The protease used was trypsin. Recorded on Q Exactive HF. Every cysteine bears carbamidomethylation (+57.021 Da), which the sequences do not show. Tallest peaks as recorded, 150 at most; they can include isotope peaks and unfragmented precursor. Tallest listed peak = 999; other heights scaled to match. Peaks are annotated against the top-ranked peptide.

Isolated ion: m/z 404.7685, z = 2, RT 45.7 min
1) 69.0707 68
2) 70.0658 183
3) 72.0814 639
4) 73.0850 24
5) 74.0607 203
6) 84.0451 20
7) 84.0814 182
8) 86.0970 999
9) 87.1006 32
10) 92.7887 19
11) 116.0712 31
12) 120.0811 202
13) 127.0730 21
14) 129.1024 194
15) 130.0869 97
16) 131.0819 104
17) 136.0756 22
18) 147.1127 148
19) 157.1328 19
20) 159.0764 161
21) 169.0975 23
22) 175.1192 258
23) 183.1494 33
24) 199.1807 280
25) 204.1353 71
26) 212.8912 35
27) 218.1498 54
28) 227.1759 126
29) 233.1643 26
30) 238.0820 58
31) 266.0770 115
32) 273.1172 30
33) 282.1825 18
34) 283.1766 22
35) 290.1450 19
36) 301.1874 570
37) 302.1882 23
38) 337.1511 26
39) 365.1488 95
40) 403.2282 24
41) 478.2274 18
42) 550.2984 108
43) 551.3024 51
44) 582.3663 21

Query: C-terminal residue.
Lysine [K].

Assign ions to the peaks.
86.10 immonium L/I | 301.19 y3 | 199.18 a2 | 129.10 y1-18 | 70.07 immonium P | 84.08 immonium K-17 | 147.11 y1 | 227.18 b2 | 130.09 y1-17 | 204.14 y2 | 87.10 immonium L/I iso1 | 302.19 y3 iso1 | 169.10 AP internal | 283.18 y6-17(2+) | 582.37 y6 | 282.18 LAP internal

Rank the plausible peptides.
1. ILAPIPGK | highly likely, 95%

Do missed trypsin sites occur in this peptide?
There are none.

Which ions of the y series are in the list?
y1, y2, y3 and y6.